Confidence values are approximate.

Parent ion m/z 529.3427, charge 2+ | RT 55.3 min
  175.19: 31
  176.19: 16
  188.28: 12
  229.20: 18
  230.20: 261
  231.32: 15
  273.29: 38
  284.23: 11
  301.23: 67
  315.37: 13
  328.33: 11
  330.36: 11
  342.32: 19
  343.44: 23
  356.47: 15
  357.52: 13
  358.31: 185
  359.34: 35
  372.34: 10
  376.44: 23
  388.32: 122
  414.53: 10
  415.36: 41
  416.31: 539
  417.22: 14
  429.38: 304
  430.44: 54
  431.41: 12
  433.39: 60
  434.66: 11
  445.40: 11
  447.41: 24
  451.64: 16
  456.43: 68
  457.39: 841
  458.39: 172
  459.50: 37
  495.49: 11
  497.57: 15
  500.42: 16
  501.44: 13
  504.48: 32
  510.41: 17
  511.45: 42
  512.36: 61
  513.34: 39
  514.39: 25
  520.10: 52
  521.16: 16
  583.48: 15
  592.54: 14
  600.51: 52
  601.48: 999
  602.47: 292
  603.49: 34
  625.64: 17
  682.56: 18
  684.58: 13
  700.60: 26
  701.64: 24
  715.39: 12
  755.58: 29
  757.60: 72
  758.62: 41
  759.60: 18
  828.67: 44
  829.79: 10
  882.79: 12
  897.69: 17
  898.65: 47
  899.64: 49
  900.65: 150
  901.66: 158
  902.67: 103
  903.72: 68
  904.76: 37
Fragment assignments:
376.44 y1
433.39 y2
504.48 y3
601.48 y4
700.60 y5
757.60 y6
358.31 b2
457.39 b3
415.36 y2-H2O
416.31 y2-NH3
273.29 a1
429.38 a3
417.22 y2-NH3 M+1
458.39 b3 M+1
602.47 y4 M+1
758.62 y6 M+1
Proposed sequence: (tmt)-AGVPAGK(tmt), 0.99
PTMs: a TMT 6/10/11-plex tag on the N-terminus and a TMT 6/10/11-plex tag on K7; Formula: C42[13C]8H86N10[15N]2O12; Share of listed intensity explained: 63%; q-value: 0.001; Protein match: D-fructose 1,6-bisphosphatase class 2/sedoheptulose 1,7-bisphosphatase (Synpcc7942_0505, Q31QY2); Residues whose order the peaks leave open: none

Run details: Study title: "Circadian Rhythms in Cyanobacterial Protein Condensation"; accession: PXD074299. The sample under study is from Synechococcus elongatus PCC 7942 = FACHB-805. Sample conditions: strain: PCC 7942; time: dusk; extract: soluble supernatant fraction. Proteins were subjected to digestion with trypsin. Note that the data were acquired on Orbitrap Fusion Lumos with CID fragmentation. Low-resolution MS/MS; allow 0.5 m/z on fragment masses.